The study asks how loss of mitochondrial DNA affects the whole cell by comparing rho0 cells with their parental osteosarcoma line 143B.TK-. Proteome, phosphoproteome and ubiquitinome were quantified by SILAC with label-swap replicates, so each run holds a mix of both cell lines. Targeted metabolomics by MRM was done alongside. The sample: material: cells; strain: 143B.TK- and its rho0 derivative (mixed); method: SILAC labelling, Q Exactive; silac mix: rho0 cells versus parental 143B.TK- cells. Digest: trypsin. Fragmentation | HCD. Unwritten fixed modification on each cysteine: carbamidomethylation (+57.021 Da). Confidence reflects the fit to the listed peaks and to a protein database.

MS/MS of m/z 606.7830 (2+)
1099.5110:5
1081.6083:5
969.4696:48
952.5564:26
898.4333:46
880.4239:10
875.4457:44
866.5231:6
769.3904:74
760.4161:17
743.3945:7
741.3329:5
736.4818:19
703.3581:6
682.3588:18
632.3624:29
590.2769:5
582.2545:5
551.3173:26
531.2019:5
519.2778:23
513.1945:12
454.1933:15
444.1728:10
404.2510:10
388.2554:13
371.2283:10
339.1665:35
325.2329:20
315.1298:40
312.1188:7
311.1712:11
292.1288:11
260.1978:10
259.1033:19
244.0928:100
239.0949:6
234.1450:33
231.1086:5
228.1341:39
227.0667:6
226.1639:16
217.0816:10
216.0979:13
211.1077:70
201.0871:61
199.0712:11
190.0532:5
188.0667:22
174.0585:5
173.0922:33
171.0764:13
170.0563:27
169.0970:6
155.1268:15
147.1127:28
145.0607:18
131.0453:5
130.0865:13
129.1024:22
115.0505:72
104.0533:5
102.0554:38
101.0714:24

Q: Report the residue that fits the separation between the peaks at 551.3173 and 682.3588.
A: A gap of 131.0415 fits methionine (M), residue mass 131.0405.

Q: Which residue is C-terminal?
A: Lysine, i.e. K.

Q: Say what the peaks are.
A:
  101.07 Imm-Q
  102.06 Imm-E
  104.05 Imm-M
  115.05 b1
  129.10 y1-H2O
  130.09 y1-NH3
  147.11 y1
  173.09 int. EA-CO
  199.07 int. ES-H2O
  201.09 int. EA
  216.10 a2
  217.08 int. ES
  244.09 b2
  260.20 y2
  292.13 int. YQ
  315.13 b3
  371.23 y3-NH3
  388.26 y3
  444.17 b4
  513.19 b5-H2O
  531.20 b5
  551.32 y4
  682.36 y5
  769.39 y6
  880.42 y7-H2O
  898.43 y7
  969.47 y8

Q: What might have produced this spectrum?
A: {"(carb)-AEAESMYQIK": "99%"}

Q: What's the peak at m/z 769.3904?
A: m/z 769.3904 represents y6, namely the last 6 residues (SMYQIK), charge 1+.

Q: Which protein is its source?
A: Keratin, type II cytoskeletal 8 (KRT8, P05787), residues 276 to 285.

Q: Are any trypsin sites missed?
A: No missed cleavages.

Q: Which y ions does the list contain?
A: y1, y2, y3, y4, y5, y6, y7 and y8.